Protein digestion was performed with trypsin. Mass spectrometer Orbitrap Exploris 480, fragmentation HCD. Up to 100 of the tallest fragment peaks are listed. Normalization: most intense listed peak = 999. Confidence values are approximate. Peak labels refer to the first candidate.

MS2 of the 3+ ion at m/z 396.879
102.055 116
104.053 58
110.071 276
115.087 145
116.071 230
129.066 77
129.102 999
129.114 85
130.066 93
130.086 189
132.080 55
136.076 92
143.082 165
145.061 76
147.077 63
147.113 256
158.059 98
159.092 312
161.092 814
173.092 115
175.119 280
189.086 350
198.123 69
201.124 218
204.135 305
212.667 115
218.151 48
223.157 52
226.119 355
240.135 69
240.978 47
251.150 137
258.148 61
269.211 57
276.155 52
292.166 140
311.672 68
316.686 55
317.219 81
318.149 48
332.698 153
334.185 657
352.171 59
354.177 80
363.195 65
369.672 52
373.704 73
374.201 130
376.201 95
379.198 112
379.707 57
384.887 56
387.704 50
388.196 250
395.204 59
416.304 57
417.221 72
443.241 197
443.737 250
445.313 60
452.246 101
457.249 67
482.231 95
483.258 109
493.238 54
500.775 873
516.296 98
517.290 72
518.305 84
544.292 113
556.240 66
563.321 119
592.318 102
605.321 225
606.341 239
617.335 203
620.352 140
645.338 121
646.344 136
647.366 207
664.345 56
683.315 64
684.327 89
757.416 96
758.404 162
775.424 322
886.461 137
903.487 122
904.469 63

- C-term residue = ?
  Lysine, i.e. K.

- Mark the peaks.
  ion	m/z
y1+ +K	147.113
y2+ +G	204.135
y3+ +I	317.219
y4+ +K	445.313
y4++	223.157
y6+ +SD	647.366
y7+ +Q	775.424
y8+ +Q	903.487
y8++	452.246
y9++ +P	500.775
y9+++	334.185
y10++ +S	544.292
y10+++	363.195
b2+ +TS	189.086
y1-H2O+	129.102
y1-NH3+	130.086
y7-H2O+	757.416
y7-NH3+	758.404
y7-NH3++	379.707
y8-NH3+	886.461
y8-H2O++	443.241
y8-NH3++	443.737
a2+	161.092
a3+	258.148
PQQ internal	354.177
PQQSDK internal	684.327

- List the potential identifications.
  TSPQQSDKIGK
Confidence in the match: near certain
Competing matches: none close